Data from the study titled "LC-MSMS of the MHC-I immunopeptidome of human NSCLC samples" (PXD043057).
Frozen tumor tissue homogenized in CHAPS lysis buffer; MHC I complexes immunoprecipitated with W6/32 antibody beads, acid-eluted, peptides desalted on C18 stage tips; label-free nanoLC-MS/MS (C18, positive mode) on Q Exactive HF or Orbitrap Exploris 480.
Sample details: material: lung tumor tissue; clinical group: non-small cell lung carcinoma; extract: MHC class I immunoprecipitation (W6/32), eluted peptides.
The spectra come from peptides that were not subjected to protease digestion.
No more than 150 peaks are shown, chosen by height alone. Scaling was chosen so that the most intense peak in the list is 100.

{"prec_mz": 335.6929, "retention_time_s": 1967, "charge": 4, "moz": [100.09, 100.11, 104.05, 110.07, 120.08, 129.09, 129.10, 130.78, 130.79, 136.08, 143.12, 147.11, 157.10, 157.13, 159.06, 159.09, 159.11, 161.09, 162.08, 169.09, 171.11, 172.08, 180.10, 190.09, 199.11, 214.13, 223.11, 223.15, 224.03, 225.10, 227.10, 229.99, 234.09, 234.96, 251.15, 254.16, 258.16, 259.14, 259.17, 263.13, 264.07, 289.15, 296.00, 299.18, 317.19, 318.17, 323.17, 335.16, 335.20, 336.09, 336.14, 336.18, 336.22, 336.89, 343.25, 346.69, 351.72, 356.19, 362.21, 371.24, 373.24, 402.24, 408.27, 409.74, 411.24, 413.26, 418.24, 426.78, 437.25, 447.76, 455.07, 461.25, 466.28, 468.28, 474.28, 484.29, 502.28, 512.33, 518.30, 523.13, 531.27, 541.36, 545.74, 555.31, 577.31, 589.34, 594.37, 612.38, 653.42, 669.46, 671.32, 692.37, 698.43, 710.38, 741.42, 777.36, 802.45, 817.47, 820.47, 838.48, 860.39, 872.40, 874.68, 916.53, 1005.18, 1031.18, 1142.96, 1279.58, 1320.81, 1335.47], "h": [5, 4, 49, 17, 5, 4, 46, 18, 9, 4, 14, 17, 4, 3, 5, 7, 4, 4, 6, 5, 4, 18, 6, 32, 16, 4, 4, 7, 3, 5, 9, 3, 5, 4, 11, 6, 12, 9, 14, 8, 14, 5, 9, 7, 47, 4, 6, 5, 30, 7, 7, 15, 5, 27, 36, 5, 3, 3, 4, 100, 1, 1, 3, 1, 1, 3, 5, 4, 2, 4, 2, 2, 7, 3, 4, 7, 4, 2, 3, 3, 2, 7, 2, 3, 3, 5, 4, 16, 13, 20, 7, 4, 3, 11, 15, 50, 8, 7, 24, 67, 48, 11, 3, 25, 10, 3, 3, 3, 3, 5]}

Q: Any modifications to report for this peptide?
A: No.

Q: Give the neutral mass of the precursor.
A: 1338.742 Da, where the mass equals 4 times (m/z − 1.00728).

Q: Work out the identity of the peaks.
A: 104.05 = immonium M, 110.07 = immonium H, 129.10 = y1-18, 147.11 = y1, 258.16 = b2, 343.25 = a3, 362.21 = y6-18^2, 371.24 = b3, 466.28 = y4-18, 468.28 = internal-PEKL, 474.28 = a4, 484.29 = y4, 502.28 = b4, 555.31 = internal-PEKLS, 594.37 = y5-18, 612.38 = y5, 692.37 = internal-PEKLSH, 741.42 = y6, 820.47 = y7-18, 838.48 = y7

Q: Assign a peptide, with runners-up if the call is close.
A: RTLMPEKLSHK [almost certain, 99%]

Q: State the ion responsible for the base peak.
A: The signal at m/z 371.24 corresponds to b3, namely the first 3 residues (RTL), charge 1+.

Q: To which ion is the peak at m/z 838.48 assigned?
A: You are looking at y7 at m/z 838.48, which corresponds to the last 7 residues (PEKLSHK), charge 1+.

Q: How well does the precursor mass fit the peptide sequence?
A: The theoretical m/z is 335.6933, which gives an error of -1.3 ppm.

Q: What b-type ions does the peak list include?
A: b2, b3 and b4.